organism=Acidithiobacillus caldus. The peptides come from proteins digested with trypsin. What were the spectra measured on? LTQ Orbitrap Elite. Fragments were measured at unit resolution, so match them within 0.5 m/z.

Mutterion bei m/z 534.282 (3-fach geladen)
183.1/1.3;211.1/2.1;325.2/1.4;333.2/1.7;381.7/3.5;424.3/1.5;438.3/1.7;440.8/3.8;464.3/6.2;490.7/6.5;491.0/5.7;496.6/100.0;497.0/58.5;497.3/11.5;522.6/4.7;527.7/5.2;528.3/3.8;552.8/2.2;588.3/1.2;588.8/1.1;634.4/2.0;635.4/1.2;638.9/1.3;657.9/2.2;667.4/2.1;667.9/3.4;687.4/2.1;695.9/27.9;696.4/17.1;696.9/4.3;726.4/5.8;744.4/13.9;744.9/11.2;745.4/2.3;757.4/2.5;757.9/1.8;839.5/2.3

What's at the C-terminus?
R (arginine).

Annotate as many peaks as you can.
726.4 -> y7+ | 839.5 -> y8+ | 552.8 -> y10++ | 667.4 -> y13++ | 695.9 -> y14++ | 496.6 -> y15+++ | 211.1 -> b2+ | 497.3 -> b6+ | 381.7 -> b8++ | 744.4 -> y15++ or b8-H2O+

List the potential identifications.
LPGGTAHQLGAQHSAR - 99%

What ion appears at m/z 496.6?
At m/z 496.6: y15+++, corresponding to the last 15 residues (PGGTAHQLGAQHSAR), charge 3+.

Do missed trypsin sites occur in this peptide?
Missed cleavages: none.

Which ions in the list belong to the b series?
b2, b6 and b8.